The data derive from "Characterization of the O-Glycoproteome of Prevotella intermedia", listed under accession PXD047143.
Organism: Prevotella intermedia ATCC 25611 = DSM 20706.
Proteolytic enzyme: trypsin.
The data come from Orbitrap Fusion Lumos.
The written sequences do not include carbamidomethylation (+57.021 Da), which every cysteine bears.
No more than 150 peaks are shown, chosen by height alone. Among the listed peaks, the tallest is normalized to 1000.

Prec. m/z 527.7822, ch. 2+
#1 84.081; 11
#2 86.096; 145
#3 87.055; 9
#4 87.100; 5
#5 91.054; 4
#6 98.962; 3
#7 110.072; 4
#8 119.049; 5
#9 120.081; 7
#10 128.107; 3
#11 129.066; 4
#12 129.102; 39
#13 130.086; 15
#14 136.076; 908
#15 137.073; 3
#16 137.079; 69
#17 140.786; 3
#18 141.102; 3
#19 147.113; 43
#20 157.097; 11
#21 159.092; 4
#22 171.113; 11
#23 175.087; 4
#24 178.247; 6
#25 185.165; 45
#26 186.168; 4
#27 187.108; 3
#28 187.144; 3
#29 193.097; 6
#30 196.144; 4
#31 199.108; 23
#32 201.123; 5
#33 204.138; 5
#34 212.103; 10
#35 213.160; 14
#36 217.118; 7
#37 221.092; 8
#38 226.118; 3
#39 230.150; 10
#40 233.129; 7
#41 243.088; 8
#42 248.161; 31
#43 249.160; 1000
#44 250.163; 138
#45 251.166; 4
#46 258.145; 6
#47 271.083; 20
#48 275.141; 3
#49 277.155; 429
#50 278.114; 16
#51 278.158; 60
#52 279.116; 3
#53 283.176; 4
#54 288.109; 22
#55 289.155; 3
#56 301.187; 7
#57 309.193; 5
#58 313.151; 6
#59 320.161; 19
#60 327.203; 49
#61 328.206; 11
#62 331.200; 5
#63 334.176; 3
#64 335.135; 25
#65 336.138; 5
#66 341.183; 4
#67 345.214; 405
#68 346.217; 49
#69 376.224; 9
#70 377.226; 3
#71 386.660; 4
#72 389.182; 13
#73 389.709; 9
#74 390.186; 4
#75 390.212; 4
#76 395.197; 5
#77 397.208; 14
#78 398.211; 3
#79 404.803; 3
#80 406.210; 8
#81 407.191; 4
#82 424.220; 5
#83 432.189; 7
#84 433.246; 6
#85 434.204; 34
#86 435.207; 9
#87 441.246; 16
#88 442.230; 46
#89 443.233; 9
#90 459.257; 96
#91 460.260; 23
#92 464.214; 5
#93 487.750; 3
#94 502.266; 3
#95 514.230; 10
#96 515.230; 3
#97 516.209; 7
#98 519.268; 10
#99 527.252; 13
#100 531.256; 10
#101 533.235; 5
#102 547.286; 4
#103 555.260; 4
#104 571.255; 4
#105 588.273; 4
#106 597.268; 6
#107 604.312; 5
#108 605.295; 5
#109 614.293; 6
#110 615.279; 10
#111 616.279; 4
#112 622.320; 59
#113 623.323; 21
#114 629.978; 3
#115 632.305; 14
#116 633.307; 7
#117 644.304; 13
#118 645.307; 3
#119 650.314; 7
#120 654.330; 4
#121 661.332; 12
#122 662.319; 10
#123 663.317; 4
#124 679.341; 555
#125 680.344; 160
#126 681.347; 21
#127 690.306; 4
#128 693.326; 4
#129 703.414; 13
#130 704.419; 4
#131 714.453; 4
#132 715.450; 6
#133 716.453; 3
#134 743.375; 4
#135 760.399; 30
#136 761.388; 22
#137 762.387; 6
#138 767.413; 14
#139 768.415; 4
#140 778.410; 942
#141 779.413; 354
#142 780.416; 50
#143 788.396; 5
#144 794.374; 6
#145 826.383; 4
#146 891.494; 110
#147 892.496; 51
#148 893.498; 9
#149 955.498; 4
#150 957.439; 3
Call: YLVGYNPTK
Assignment confidence: confident, 99%
Not ruled out: nothing close
Calculated monoisotopic mass: 1053.5495 Da
Matched intensity: 93%
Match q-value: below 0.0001
Annotated peaks: 147.113 = y1 | 248.161 = y2 | 345.214 = y3 | 459.257 = y4 | 622.320 = y5 | 679.341 = y6 | 778.410 = y7 | 389.709 = y7++ | 891.494 = y8 | 277.155 = b2 | 376.224 = b3 | 433.246 = b4 | 129.102 = y1-H2O | 130.086 = y1-NH3 | 230.150 = y2-H2O | 327.203 = y3-H2O | 441.246 = y4-H2O | 442.230 = y4-NH3 | 604.312 = y5-H2O | 605.295 = y5-NH3 | 661.332 = y6-H2O | 662.319 = y6-NH3 | 760.399 = y7-H2O | 761.388 = y7-NH3 | 693.326 = b6-NH3 | 249.160 = a2 | 519.268 = p-NH3++ | 157.097 = internal VG | 171.113 = internal PT-CO | 185.165 = internal LV-CO | 193.097 = internal GY-CO | 199.108 = internal PT | 212.103 = internal NP | 213.160 = internal LV | 221.092 = internal GY | 278.114 = internal YN | 313.151 = internal NPT | 320.161 = internal VGY | 335.135 = internal GYN | 432.189 = internal GYNP | 434.204 = internal VGYN | 84.081 = imm. K-NH3 | 86.096 = imm. L/I | 87.055 = imm. N | 136.076 = imm. Y | 87.100 = imm. L/I iso1 | 137.079 = imm. Y iso1 | 186.168 = internal LV-CO iso1 | 250.163 = a2 iso1 | 251.166 = a2 iso2 | 278.158 = b2 iso1 | 279.116 = internal YN iso1 | 328.206 = y3-H2O iso1 | 336.138 = internal GYN iso1 | 346.217 = y3 iso1 | 377.226 = b3 iso1 | 390.212 = y7++ iso1 | 435.207 = internal VGYN iso1 | 443.233 = y4-NH3 iso1 | 460.260 = y4 iso1 | 623.323 = y5 iso1 | 663.317 = y6-NH3 iso1 | 680.344 = y6 iso1 | 681.347 = y6 iso2 | 762.387 = y7-NH3 iso1 | 779.413 = y7 iso1 | 780.416 = y7 iso2 | 892.496 = y8 iso1 | 893.498 = y8 iso2